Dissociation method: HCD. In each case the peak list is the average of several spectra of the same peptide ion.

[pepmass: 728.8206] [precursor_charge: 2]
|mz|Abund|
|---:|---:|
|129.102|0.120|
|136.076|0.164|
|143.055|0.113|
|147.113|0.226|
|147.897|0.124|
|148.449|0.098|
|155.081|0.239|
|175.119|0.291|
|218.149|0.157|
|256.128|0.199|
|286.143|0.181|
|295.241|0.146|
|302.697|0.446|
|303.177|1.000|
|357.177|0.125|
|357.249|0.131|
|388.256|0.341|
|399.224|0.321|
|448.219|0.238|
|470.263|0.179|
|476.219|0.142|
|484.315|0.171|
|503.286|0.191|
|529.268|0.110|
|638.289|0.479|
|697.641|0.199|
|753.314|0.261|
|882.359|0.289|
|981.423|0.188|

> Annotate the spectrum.
136.076 → imm. Y
155.081 → b(2)
175.119 → y(1)
256.128 → b(3)
303.177 → y(2)
448.219 → a(5)
476.219 → b(5)
638.289 → y(5)
753.314 → y(6)
882.359 → y(7)
981.423 → y(8)

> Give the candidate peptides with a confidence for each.
PGTGYVEDGYDQR - very strong, 99%